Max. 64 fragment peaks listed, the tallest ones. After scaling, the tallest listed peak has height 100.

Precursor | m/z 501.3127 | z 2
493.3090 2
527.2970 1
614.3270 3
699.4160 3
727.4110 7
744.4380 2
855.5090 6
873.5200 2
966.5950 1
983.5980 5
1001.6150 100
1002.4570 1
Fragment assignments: b4 = 527.2970, b5 +S = 614.3270, b6 +L = 727.4110, b7 +K = 855.5090, a6 = 699.4160, parent = 1001.6150
Peptide call: RLQESLKK (prob. 0.90)
Modified residues: none
Calculated mass: 1000.6029 Da
Precursor mass error: +7.9 ppm
Intensity explained: 91%
Bond coverage: 4 of 7
Protein: Pyridoxal-dependent decarboxylase domain-containing protein 1 (PDXDC1, Q6P996)
Residues: 366-373

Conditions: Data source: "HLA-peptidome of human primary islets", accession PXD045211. The biological material was derived from Homo sapiens. Experimental condition: material: pancreatic islets; clinical group: non-diabetic donor; treatment: none (untreated); extract: HLA class I-bound peptides (W6/32 immunoprecipitation). The analysis was done without digesting the sample with a protease. The experiment used timsTOF SCP as its mass spectrometer.